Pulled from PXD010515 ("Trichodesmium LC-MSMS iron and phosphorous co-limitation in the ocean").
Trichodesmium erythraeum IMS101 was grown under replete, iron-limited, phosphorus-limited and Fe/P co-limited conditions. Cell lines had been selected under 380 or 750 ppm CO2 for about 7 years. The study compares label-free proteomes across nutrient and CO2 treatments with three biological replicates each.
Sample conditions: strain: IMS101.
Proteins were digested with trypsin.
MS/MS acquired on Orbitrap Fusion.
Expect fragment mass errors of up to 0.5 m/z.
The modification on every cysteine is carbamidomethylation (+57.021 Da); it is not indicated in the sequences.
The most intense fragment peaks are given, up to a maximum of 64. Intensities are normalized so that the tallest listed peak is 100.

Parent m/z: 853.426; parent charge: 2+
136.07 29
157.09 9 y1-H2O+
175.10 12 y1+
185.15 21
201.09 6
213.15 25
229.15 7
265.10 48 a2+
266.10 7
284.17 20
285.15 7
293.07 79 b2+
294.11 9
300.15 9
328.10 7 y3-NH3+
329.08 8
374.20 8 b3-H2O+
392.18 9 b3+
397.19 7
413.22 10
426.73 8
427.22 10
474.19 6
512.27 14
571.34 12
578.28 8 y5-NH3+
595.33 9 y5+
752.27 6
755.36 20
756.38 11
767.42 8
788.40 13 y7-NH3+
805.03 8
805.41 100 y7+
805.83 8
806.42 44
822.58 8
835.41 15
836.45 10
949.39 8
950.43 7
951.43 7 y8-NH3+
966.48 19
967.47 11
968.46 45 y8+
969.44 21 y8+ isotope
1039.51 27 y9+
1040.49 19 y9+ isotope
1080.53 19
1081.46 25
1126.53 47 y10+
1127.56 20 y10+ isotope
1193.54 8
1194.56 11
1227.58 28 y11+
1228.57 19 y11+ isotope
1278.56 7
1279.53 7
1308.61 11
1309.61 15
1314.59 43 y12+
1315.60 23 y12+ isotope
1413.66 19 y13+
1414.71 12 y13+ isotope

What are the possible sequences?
{"YEVSTSAYPLYSGLR": "99%"}

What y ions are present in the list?
y1, y5, y7, y8, y9, y10, y11, y12 and y13.

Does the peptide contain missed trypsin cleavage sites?
No site was missed.

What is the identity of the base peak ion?
m/z 805.41 represents y7+, namely the last 7 residues (PLYSGLR), charge 1+.